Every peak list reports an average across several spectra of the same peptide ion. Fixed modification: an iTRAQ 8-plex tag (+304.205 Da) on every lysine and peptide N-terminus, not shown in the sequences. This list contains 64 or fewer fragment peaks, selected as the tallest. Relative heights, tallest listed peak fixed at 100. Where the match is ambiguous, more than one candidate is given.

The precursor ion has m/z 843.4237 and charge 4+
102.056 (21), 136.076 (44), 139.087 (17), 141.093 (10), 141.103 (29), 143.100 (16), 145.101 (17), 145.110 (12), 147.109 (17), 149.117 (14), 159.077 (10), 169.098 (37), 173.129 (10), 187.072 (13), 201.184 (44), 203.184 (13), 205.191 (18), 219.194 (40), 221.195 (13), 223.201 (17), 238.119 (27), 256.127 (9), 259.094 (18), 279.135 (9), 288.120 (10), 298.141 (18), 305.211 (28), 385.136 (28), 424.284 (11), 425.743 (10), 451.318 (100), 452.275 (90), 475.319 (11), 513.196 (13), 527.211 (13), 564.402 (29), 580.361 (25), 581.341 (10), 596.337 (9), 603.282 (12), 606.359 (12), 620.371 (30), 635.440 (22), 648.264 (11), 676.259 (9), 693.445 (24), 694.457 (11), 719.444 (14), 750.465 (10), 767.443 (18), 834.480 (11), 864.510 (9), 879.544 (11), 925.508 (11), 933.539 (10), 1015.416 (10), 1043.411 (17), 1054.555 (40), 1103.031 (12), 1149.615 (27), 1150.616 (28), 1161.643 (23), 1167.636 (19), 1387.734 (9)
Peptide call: FPAFTGELPN(+0.98)GDQYYGFPAENDALK (confidence 99%)
PTMs: deamidation on N10
Molecular formula: C142[13C]14H224N34[15N]2O47
Protein: N-methyl-L-tryptophan oxidase (solA, P40874)
Residues: 235-259
Taxon: Escherichia coli
Order taken from the database: F1-A3, T5-G6, P9-F17, P18-E20
Fragment ions: 102.056 = Imm-E, 136.076 = Imm-Y, 288.120 = TGE internal, 298.141 = PAE internal, 305.211 = whole tag, 385.136 = PN(+0.98)GD internal, 424.284 = a1, 451.318 = y1, 513.196 = PN(+0.98)GDQ internal, 527.211 = PAEND internal, 564.402 = y2, 603.282 = PAFTGE internal, 620.371 = b3, 635.440 = y3, 676.259 = PN(+0.98)GDQY internal, 750.465 = y4, 767.443 = b4, 864.510 = y5, 925.508 = b6, 1054.555 = b7, 1161.643 = y8, 1167.636 = b8

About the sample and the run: The sample derives from Escherichia coli. Fragmentation = HCD.